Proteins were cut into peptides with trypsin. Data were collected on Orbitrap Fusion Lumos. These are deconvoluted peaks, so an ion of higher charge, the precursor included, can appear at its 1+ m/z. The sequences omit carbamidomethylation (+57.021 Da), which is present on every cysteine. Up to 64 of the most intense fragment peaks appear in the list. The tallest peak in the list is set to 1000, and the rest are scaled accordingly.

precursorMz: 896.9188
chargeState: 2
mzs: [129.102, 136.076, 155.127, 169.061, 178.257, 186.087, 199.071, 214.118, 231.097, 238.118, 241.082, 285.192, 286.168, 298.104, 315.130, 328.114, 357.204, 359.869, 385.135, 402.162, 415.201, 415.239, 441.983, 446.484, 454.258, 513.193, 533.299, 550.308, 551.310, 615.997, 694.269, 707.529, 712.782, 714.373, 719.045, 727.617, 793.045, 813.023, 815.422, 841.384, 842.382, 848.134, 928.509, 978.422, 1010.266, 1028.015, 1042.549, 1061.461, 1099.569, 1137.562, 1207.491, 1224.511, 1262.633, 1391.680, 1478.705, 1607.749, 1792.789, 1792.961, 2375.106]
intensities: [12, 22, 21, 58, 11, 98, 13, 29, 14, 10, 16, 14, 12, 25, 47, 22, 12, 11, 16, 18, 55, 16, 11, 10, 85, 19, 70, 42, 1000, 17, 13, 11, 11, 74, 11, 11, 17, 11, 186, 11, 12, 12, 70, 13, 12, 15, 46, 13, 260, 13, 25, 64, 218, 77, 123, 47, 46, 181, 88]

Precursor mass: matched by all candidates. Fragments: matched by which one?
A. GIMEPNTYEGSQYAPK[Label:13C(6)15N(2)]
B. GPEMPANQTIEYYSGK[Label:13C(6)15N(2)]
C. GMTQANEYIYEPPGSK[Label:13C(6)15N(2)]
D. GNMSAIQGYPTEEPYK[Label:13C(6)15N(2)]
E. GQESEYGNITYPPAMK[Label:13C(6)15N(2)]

E
Tally of matched b and y ions: 1 for A, 1 for B, 1 for C, 2 for D and 19 for E.

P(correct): 99%
Assigned peaks: imm. Y 136.076; y1+ 155.127; b2-NH3+ 169.061; b2+ 186.087; y2+ 286.168; b3-NH3+ 298.104; b3+ 315.130; y3+ 357.204; b4-NH3+ 385.135; b4+ 402.162; y4+ 454.258; b5-H2O+ 513.193; y5+ 551.310; b6+ 694.269; y6+ 714.373; y7+ 815.422; y8+ 928.509; b9+ 978.422; y9+ 1042.549; b10-H2O+ 1061.461; y10+ 1099.569; b11-H2O+ 1224.511; y11+ 1262.633; y12+ 1391.680; y13+ 1478.705; y14+ 1607.749